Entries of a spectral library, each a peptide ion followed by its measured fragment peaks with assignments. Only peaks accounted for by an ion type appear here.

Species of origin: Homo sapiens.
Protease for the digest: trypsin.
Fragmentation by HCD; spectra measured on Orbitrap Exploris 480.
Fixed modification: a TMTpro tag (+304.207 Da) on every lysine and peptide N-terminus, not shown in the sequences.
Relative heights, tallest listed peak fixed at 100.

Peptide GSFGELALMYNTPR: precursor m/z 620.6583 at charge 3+
mz 112.087 intens 3 = imm. R-17
mz 120.081 intens 28 = imm. F
mz 136.076 intens 11 = imm. Y
mz 157.134 intens 6 = internal LA-28
mz 158.092 intens 4 = y1-17
mz 175.119 intens 11 = y1
mz 185.129 intens 6 = internal LA
mz 187.071 intens 14 = internal GE
mz 216.098 intens 3 = internal NT
mz 217.137 intens 8 = internal LM-28
mz 245.132 intens 3 = internal LM
mz 255.145 intens 22 = y2-17
mz 267.116 intens 6 = internal MY-28
mz 272.172 intens 14 = y2
mz 278.113 intens 4 = internal YN
mz 295.111 intens 3 = internal MY
mz 305.215 intens 6 = cleaved tag
mz 356.193 intens 3 = y3-17
mz 362.236 intens 5 = b1
mz 373.219 intens 4 = y3
mz 379.162 intens 2 = internal YNT
mz 409.154 intens 4 = internal MYN
mz 421.273 intens 3 = a2
mz 431.258 intens 3 = b2-18
mz 449.268 intens 16 = b2
mz 470.235 intens 3 = y4-17
mz 487.262 intens 12 = y4
mz 568.341 intens 5 = a3
mz 578.325 intens 3 = b3-18
mz 596.336 intens 16 = b3
mz 633.299 intens 3 = y5-17
mz 650.325 intens 33 = y5
mz 653.358 intens 28 = b4
mz 754.405 intens 15 = a5
mz 781.362 intens 30 = y6
mz 782.402 intens 100 = b5
mz 867.489 intens 3 = a6
mz 894.449 intens 19 = y7
mz 895.489 intens 13 = b6
mz 965.486 intens 14 = y8
mz 966.522 intens 12 = b7
Confidence: very strong

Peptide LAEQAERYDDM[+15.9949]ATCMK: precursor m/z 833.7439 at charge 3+
mz 136.076 intens 37 = imm. Y
mz 305.215 intens 100 = cleaved tag
mz 390.304 intens 20 = a1
mz 418.299 intens 46 = b1
mz 451.320 intens 68 = y1
mz 489.335 intens 30 = b2
mz 582.361 intens 20 = y2
mz 618.379 intens 20 = b3
mz 685.370 intens 26 = y3
mz 690.860 intens 19 = b9(2+)
mz 746.437 intens 13 = b4
mz 748.373 intens 34 = b10(2+)
mz 812.411 intens 20 = precursor-64(3+)
mz 817.475 intens 14 = b5
mz 940.491 intens 22 = y6-64
mz 946.512 intens 12 = b6
mz 1055.519 intens 11 = y7-64
mz 1085.593 intens 11 = b7-17
mz 1495.749 intens 19 = b10
Confidence: very strong

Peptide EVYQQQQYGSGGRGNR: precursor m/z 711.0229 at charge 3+
mz 112.087 intens 17 = imm. R-17
mz 136.076 intens 100 = imm. Y
mz 158.093 intens 8 = y1-17
mz 175.119 intens 48 = y1
mz 257.124 intens 17 = internal QQ
mz 272.135 intens 7 = y2-17
mz 292.129 intens 16 = internal YQ
mz 305.214 intens 6 = cleaved tag
mz 346.183 intens 20 = y3
mz 385.183 intens 7 = internal QQQ
mz 406.262 intens 6 = a1
mz 420.188 intens 6 = internal YQQ
mz 434.257 intens 52 = b1
mz 505.330 intens 11 = a2
mz 533.325 intens 86 = b2
mz 542.279 intens 5 = y5-17
mz 599.300 intens 13 = y6-17
mz 668.394 intens 10 = a3
mz 686.333 intens 10 = y7-17
mz 696.388 intens 60 = b3
mz 743.354 intens 47 = y8-17
mz 760.380 intens 10 = y8
mz 796.450 intens 7 = a4
mz 799.875 intens 7 = y14(2+)
mz 824.447 intens 30 = b4
mz 849.408 intens 13 = y15(2+)
mz 906.417 intens 36 = y9-17
mz 923.444 intens 11 = y9
mz 952.509 intens 13 = b5
mz 1034.476 intens 25 = y10-17
mz 1051.501 intens 7 = y10
mz 1162.535 intens 19 = y11-17
mz 1290.594 intens 18 = y12-17
mz 1418.651 intens 13 = y13-17
mz 1581.719 intens 13 = y14-17
Confidence: very strong

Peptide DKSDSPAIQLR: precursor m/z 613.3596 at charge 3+
mz 112.087 intens 7 = imm. R-17
mz 158.093 intens 14 = y1-17
mz 175.119 intens 59 = y1
mz 271.176 intens 6 = y2-17
mz 305.215 intens 35 = cleaved tag
mz 416.262 intens 6 = y3
mz 420.242 intens 12 = b1
mz 527.805 intens 15 = b4(2+)
mz 571.320 intens 15 = b5(2+)
mz 655.366 intens 18 = b7(2+)
mz 697.436 intens 17 = y6
mz 709.919 intens 7 = y10(2+)
mz 767.440 intens 5 = y7-17
mz 784.467 intens 100 = y7
mz 899.486 intens 8 = y8
mz 986.523 intens 8 = y9
Confidence: very strong